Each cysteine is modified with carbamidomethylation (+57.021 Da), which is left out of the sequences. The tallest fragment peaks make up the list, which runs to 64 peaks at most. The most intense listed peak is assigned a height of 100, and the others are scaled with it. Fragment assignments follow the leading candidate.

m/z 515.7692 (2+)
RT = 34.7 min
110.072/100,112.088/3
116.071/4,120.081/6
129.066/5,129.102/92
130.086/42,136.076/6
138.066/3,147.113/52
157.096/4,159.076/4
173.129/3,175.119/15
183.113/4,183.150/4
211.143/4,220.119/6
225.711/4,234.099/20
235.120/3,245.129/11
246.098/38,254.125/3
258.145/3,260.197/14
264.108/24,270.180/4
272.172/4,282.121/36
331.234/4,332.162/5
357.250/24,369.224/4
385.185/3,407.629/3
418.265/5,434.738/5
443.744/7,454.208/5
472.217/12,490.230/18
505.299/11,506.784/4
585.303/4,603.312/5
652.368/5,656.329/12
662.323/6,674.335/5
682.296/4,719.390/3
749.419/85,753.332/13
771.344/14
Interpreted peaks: immonium H at 110.072, y1-H2O at 129.102, y7 at 749.419, y1 at 147.113, y1-NH3 at 130.086, b3 at 282.121, b3-H2O at 264.108, int. PFSSA at 490.230, y2 at 260.197, b8 at 771.344, b8-H2O at 753.332, y5 at 505.299, int. PF at 245.129, y8²⁺ at 443.744, immonium F at 120.081, int. PFS at 332.162, int. PFSSAL at 603.312, y6 at 652.368, y4 at 418.265, y8-H2O²⁺ at 434.738, y3 at 331.234, int. SA at 159.076, b7-H2O at 682.296, a3 at 254.125, int. HP at 235.120
Match: GSHPFSSALK (prob. 0.99)
Calculated mass: 1029.5243 Da | Explained intensity: 72% | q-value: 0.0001 | Source protein: NADH dehydrogenase [ubiquinone] iron-sulfur protein 1, mitochondrial (LOC101263481, A0A3Q7JJ90) | Order not fixed by the main ion series: G1-S2

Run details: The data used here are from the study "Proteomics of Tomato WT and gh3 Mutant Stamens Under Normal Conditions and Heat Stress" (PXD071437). Taxonomy: Solanum lycopersicum. Stamens ground, lysed in SDT buffer, FASP tryptic digestion, nano-UPLC coupled to Q Exactive Plus orbitrap mass spectrometer. The sample: strain: Micro-Tom; material: stamens from 10 mm floral buds. Digestion was done with trypsin.